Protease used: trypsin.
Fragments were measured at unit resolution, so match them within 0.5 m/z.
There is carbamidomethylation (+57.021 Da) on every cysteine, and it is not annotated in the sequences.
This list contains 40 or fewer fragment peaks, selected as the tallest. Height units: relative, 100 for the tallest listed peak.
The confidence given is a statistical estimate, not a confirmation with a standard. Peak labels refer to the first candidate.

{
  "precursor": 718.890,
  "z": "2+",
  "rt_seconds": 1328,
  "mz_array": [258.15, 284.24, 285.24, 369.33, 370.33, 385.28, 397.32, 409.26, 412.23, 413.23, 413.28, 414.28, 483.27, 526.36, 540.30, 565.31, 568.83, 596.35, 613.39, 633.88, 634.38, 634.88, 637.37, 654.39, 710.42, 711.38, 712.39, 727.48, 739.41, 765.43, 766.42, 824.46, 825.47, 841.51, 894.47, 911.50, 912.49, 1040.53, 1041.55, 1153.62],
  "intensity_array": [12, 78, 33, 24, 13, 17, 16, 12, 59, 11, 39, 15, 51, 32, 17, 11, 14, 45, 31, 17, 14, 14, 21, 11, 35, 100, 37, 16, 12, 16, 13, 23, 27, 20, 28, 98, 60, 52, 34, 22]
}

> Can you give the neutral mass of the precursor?
(m/z − 1.00728) × 2 = 1435.765 Da.

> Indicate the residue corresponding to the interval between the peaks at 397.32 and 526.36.
The distance between the peaks is 129.04, which fits the residue mass of glutamate (E), 129.04.

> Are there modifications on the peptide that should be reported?
No, none to report.

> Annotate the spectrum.
412.23 y3+
483.27 y4+
596.35 y5+
711.38 y6+
824.46 y7+
911.50 y8+
1040.53 y9+
1153.62 y10+
633.88 y11++
284.24 b3+
397.32 b4+
526.36 b5+
613.39 b6+
841.51 b8+
258.15 y2-NH3+
894.47 y8-NH3+
369.33 a4+
413.23 y3+ iso1
712.39 y6+ iso1
912.49 y8+ iso1
1041.55 y9+ iso1

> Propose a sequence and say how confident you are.
LGLLESLDLAHQQ
How sure: confident, 99%